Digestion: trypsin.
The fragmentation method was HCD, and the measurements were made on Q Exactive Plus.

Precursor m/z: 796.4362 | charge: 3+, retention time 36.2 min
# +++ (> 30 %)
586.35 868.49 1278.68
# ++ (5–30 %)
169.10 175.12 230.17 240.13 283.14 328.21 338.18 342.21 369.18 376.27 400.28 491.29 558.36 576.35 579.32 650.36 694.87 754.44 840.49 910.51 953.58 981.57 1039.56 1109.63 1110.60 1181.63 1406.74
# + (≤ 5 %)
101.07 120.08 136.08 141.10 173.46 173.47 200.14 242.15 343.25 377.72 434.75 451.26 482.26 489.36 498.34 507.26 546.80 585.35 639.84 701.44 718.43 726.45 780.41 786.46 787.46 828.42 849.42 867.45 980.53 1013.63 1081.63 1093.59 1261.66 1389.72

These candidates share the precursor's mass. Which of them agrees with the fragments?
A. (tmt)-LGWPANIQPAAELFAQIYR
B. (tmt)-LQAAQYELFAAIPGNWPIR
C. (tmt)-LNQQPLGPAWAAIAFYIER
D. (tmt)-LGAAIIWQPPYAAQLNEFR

Selected: A, (tmt)-LGWPANIQPAAELFAQIYR. Ion types: b and y; matched: 19 for A, 2 for B, 3 for C and 4 for D.

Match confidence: 0.99
Marked peaks: y1 (175.12); y2 (338.18); y3 (451.26); y4 (579.32); y5 (650.36); y7 (910.51); y8 (1039.56); y9 (1110.60); y10 (1181.63); y11 (1278.68); y11^2 (639.84); y12 (1406.74); b1 (343.25); b2 (400.28); b3 (586.35); b5 (754.44); b6 (868.49); b7 (981.57); b8 (1109.63); y6-NH3 (780.41); y11-NH3 (1261.66); y12-NH3 (1389.72); y12-H2O^2 (694.87); a3 (558.36); a5 (726.45); a6 (840.49); a7 (953.58); a8 (1081.63); internal PA-CO (141.10); internal PA (169.10); internal PAA (240.13); internal IQ (242.15); internal PAN (283.14); internal PAAE (369.18); internal PAAEL (482.26); Imm-Q (101.07); Imm-F (120.08); Imm-Y (136.08); intact tag (230.17)